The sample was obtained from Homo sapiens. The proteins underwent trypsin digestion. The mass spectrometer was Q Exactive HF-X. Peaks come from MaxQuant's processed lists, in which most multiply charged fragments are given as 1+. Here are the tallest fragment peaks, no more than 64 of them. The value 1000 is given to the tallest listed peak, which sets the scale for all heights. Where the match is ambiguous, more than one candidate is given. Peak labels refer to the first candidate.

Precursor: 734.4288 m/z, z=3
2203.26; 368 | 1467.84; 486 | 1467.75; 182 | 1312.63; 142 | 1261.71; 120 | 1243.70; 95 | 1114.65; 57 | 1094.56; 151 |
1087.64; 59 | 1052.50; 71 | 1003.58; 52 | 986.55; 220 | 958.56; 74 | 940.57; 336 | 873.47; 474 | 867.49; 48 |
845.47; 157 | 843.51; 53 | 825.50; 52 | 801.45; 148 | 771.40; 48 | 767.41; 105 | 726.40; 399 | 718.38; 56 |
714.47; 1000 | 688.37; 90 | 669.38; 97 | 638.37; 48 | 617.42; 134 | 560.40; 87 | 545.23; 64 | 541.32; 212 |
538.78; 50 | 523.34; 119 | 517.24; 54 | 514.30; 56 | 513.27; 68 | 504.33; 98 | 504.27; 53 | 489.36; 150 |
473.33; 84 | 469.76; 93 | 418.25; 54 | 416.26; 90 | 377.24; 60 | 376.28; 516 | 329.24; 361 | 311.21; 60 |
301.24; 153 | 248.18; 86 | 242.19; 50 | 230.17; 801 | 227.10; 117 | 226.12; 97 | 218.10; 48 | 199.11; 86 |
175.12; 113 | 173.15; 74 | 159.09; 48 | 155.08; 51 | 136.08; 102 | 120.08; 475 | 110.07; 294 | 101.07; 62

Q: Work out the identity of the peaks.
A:
376.28 → y1
489.36 → y2
560.40 → y3
617.42 → y4
714.47 → y5
843.51 → y6
940.57 → y7
1087.64 → y8
1114.65 → b8
1261.71 → b9
825.50 → y6-18
1243.70 → b9-18
226.12 → int(PGA)
545.23 → int(PDQGF)
101.07 → immonium Q
120.08 → immonium F
230.17 → tag ion

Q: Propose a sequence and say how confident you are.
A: VPDQGFIK[TMT6plex]FPEPGAIK[TMT6plex]
Confidence: 99%

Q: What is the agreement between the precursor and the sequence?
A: Calc. m/z 734.4293, error -0.7 ppm.

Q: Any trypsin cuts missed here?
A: 1: after K8.

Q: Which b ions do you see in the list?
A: b8 and b9.